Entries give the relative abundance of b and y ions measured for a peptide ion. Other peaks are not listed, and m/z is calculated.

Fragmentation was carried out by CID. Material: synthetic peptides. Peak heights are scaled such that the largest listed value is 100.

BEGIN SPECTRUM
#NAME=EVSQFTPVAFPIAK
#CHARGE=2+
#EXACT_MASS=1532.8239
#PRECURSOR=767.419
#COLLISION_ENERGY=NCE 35
| m/z | norm. int. | label |
| --- | --- | --- |
| 428.287 | 33 | y4 |
| 444.209 | 2 | b4 |
| 545.818 | 1 | y10(2+) |
| 575.355 | 19 | y5 |
| 591.277 | 13 | b5 |
| 609.848 | 3 | y11(2+) |
| 646.392 | 15 | y6 |
| 653.364 | 20 | y12(2+) |
| 692.325 | 19 | b6 |
| 745.461 | 2 | y7 |
| 842.513 | 100 | y8 |
| 888.446 | 4 | b8 |
| 943.561 | 54 | y9 |
| 959.483 | 7 | b9 |
| 1090.630 | 30 | y10 |
| 1106.552 | 17 | b10 |
| 1218.688 | 3 | y11 |
| 1305.720 | 5 | y12 |
| 1316.688 | 2 | b12 |
| 1387.726 | 3 | b13 |
END SPECTRUM

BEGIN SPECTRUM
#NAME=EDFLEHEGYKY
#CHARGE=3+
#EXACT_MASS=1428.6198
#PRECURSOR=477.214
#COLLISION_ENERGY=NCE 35
| m/z | norm. int. | label |
| --- | --- | --- |
| 182.081 | 76 | y1 |
| 245.077 | 5 | b2 |
| 310.176 | 4 | y2 |
| 330.155 | 4 | y5(2+) |
| 386.169 | 16 | b6(2+) |
| 392.145 | 3 | b3 |
| 398.685 | 17 | y6(2+) |
| 450.690 | 5 | b7(2+) |
| 463.206 | 100 | y7(2+) |
| 519.748 | 31 | y8(2+) |
| 530.261 | 6 | y4 |
| 560.733 | 18 | b9(2+) |
| 593.282 | 16 | y9(2+) |
| 624.780 | 41 | b10(2+) |
| 634.272 | 12 | b5 |
| 650.796 | 2 | y10(2+) |
| 659.304 | 12 | y5 |
| 771.331 | 20 | b6 |
END SPECTRUM

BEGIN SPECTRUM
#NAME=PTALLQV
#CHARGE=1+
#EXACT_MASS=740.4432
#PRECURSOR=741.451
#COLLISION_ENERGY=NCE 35
| m/z | norm. int. | label |
| --- | --- | --- |
| 246.145 | 2 | y2 |
| 270.145 | 9 | b3 |
| 359.229 | 5 | y3 |
| 383.229 | 37 | b4 |
| 472.313 | 4 | y4 |
| 496.313 | 70 | b5 |
| 543.350 | 5 | y5 |
| 624.372 | 100 | b6 |
END SPECTRUM

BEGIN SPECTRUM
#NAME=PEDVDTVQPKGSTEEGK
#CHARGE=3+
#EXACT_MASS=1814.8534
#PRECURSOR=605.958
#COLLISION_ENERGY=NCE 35
| m/z | norm. int. | label |
| --- | --- | --- |
| 204.134 | 5 | y2 |
| 227.103 | 8 | b2 |
| 333.177 | 3 | y3 |
| 342.130 | 10 | b3 |
| 441.198 | 6 | b4 |
| 466.738 | 10 | y9(2+) |
| 530.767 | 2 | y10(2+) |
| 556.225 | 12 | b5 |
| 563.267 | 1 | y5 |
| 580.301 | 3 | y11(2+) |
| 583.788 | 1 | b11(2+) |
| 630.825 | 14 | y12(2+) |
| 650.299 | 2 | y6 |
| 657.273 | 3 | b6 |
| 688.339 | 16 | y13(2+) |
| 707.321 | 10 | y7 |
| 737.873 | 10 | y14(2+) |
| 742.349 | 2 | b14(2+) |
| 756.341 | 3 | b7 |
| 795.386 | 100 | y15(2+) |
| 806.870 | 7 | b15(2+) |
| 835.416 | 3 | y8 |
| 859.908 | 37 | y16(2+) |
| 884.400 | 5 | b8 |
| 932.468 | 20 | y9 |
| 1060.527 | 2 | y10 |
END SPECTRUM

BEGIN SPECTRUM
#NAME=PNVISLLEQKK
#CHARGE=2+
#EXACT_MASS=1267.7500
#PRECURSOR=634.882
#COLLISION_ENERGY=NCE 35
| m/z | norm. int. | label |
| --- | --- | --- |
| 212.103 | 36 | b2 |
| 275.208 | 4 | y2 |
| 311.171 | 62 | b3 |
| 323.200 | 1 | y5(2+) |
| 379.742 | 2 | y6(2+) |
| 403.266 | 12 | y3 |
| 423.258 | 2 | y7(2+) |
| 424.255 | 19 | b4 |
| 479.800 | 4 | y8(2+) |
| 511.287 | 8 | b5 |
| 529.334 | 9 | y9(2+) |
| 532.309 | 22 | y4 |
| 561.830 | 2 | b10(2+) |
| 586.356 | 23 | y10(2+) |
| 624.372 | 9 | b6 |
| 645.393 | 19 | y5 |
| 737.456 | 9 | b7 |
| 758.477 | 25 | y6 |
| 845.509 | 100 | y7 |
| 866.498 | 9 | b8 |
| 958.593 | 75 | y8 |
| 994.557 | 9 | b9 |
| 1057.662 | 33 | y9 |
| 1122.652 | 12 | b10 |
| 1171.704 | 5 | y10 |
END SPECTRUM

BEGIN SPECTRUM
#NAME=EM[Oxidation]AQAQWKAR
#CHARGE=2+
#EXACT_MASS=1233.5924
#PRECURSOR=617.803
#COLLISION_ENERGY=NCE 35
| m/z | norm. int. | label |
| --- | --- | --- |
| 246.156 | 44 | y2 |
| 374.251 | 44 | y3 |
| 479.764 | 67 | y8(2+) |
| 553.282 | 78 | y9(2+) |
| 560.330 | 78 | y4 |
| 688.389 | 56 | y5 |
| 759.426 | 100 | y6 |
| 861.356 | 11 | b7 |
| 887.485 | 33 | y7 |
| 958.522 | 56 | y8 |
| 1060.488 | 11 | b9 |
END SPECTRUM

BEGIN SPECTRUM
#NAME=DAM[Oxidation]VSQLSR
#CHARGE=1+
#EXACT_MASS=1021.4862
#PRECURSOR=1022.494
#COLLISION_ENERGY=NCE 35
| m/z | norm. int. | label |
| --- | --- | --- |
| 334.107 | 2 | b3 |
| 503.294 | 7 | y4 |
| 590.326 | 4 | y5 |
| 648.266 | 4 | b6 |
| 689.394 | 5 | y6 |
| 761.350 | 9 | b7 |
| 848.382 | 2 | b8 |
| 907.467 | 100 | y8 |
END SPECTRUM

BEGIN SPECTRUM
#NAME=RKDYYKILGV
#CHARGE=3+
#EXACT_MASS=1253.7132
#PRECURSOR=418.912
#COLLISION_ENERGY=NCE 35
| m/z | norm. int. | label |
| --- | --- | --- |
| 143.105 | 2 | b2(2+) |
| 175.108 | 35 | y2 |
| 282.150 | 10 | b4(2+) |
| 285.203 | 8 | b2 |
| 288.192 | 6 | y3 |
| 346.721 | 6 | y6(2+) |
| 363.682 | 14 | b5(2+) |
| 400.230 | 20 | b3 |
| 401.276 | 78 | y4 |
| 427.730 | 10 | b6(2+) |
| 428.252 | 14 | y7(2+) |
| 484.272 | 49 | b7(2+) |
| 529.371 | 33 | y5 |
| 540.814 | 82 | b8(2+) |
| 549.813 | 8 | y9(2+) |
| 563.294 | 6 | b4 |
| 569.324 | 100 | b9(2+) |
| 692.434 | 12 | y6 |
| 726.357 | 6 | b5 |
| 854.452 | 4 | b6 |
| 855.497 | 8 | y7 |
END SPECTRUM

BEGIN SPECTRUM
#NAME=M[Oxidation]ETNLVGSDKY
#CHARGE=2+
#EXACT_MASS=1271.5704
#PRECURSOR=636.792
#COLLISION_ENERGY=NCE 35
| m/z | norm. int. | label |
| --- | --- | --- |
| 182.081 | 1 | y1 |
| 277.085 | 17 | b2 |
| 310.176 | 8 | y2 |
| 378.133 | 7 | b3 |
| 425.203 | 9 | y3 |
| 492.176 | 5 | b4 |
| 498.753 | 2 | y9(2+) |
| 512.235 | 12 | y4 |
| 546.255 | 6 | b10(2+) |
| 569.257 | 100 | y5 |
| 605.260 | 80 | b5 |
| 668.325 | 37 | y6 |
| 704.328 | 45 | b6 |
| 761.350 | 3 | b7 |
| 781.409 | 9 | y7 |
| 848.382 | 7 | b8 |
| 895.452 | 18 | y8 |
| 963.409 | 12 | b9 |
| 996.500 | 32 | y9 |
| 1091.504 | 5 | b10 |
| 1125.542 | 2 | y10 |
END SPECTRUM